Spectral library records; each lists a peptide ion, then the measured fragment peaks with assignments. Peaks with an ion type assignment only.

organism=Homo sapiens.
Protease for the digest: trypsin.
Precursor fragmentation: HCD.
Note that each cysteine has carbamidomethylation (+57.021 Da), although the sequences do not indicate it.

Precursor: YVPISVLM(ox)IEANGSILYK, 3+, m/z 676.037
- 235.145 (100) a2
- 136.076 (66) imm. Y
- 657.368 (37) PISVLM(ox) internal
- 865.480 (36) y8
- 510.331 (33) PISVL internal
- 183.150 (26) PI-28 internal
- 263.140 (26) b2
- 794.443 (26) y7
- 310.177 (23) y2
- 994.523 (22) y9
- 680.400 (21) y6
- 298.178 (17) PIS internal
- 423.262 (17) y3
- 261.128 (15) LM(ox) internal
- 397.246 (15) VPIS internal
- 211.145 (15) PI internal
- 1107.609 (14) y10
- 882.482 (11) y16^2
- 280.166 (11) PIS-18 internal
- 147.113 (11) y1
- 977.498 (9) y9-17
- 243.135 (8) IE internal
- 848.453 (7) y8-17
- 447.227 (7) SVLM(ox) internal
- 623.380 (6) y5
- 300.194 (6) ISV internal
- 1255.646 (5) y11 iso1
- 390.172 (5) M(ox)IE internal
- 130.088 (5) y1-17
- 360.195 (5) b3
- 976.522 (5) y9-18
- 233.134 (4) LM(ox)-28 internal
- 1254.643 (4) y11
- 129.104 (4) y1-18
- 560.311 (4) b5
- 536.348 (4) y4
- 873.974 (4) y16-17^2
- 1190.650 (2) y11-64
Confidence: 0.98

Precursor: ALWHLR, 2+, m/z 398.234
- 611.342 (100) y4
- 425.263 (60) y3
- 157.134 (52) a2
- 159.092 (41) imm. W
- 297.661 (31) y4-17^2
- 306.175 (29) y4^2
- 288.203 (20) y2
- 175.119 (20) y1
- 362.717 (16) y5^2
- 110.072 (11) imm. H
- 185.129 (11) b2
- 324.146 (8) WH internal
- 594.317 (6) y4-17
- 724.428 (5) y5
- 272.175 (4) LW-28 internal
- 251.150 (4) HL internal
- 408.235 (3) y3-17
- 437.232 (2) LWH internal
- 300.171 (1) LW internal
Confidence: 0.98